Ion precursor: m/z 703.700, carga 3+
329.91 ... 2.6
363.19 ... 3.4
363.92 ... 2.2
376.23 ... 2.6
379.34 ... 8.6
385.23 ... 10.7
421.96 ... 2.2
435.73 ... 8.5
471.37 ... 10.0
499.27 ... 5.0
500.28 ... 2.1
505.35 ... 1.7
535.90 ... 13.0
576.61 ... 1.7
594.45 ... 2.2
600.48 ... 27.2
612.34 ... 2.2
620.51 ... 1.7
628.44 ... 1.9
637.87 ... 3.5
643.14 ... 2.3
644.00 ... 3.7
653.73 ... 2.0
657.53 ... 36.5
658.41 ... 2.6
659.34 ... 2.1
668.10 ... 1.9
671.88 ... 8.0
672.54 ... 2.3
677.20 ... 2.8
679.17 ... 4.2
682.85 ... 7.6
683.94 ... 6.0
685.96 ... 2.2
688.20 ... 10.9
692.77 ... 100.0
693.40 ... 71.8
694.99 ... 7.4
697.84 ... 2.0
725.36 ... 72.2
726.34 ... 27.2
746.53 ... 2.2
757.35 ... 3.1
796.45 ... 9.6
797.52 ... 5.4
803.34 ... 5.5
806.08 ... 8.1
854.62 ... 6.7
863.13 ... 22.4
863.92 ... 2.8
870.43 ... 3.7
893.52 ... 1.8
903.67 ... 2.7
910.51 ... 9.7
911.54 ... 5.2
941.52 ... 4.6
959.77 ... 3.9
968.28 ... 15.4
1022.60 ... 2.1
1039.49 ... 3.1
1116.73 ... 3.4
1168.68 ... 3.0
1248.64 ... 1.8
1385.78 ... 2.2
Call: (+229.16)-HYQVLAEENAPENPLR [99%]
PTMs: a TMT 6/10/11-plex tag on the N-terminus | Chemical formula: C90[13C]4H146N25[15N]O29 | Monoisotopic mass: 2108.0854 Da | Matched intensity: 63% | Residues the ladder does not order: H1-Q3, P14-L15
Assigned peaks:
mz,ion
329.91,b_3²⁺
363.19,y_6²⁺
379.34,b_4²⁺
385.23,y_3
435.73,b_5²⁺
471.37,b_6²⁺
499.27,y_4
500.28,y_4+i
535.90,b_7²⁺
600.48,b_8²⁺
628.44,y_5
657.53,b_9²⁺
692.77,b_10²⁺
697.84,prec-H2O³⁺
725.36,y_6
757.35,b_4
796.45,y_7
797.52,y_7+i
806.08,b_12²⁺
863.13,b_13²⁺ or y_15-H2O²⁺
870.43,b_5
910.51,y_8
941.52,b_6
968.28,b_15²⁺
1039.49,y_9
1168.68,y_10

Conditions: Taxon: Rattus norvegicus. Digestion of the proteins employed trypsin. Tandem mass spectra were obtained on Orbitrap Fusion Lumos by means of CID fragmentation. Fragments were measured at unit resolution, so match them within 0.5 m/z.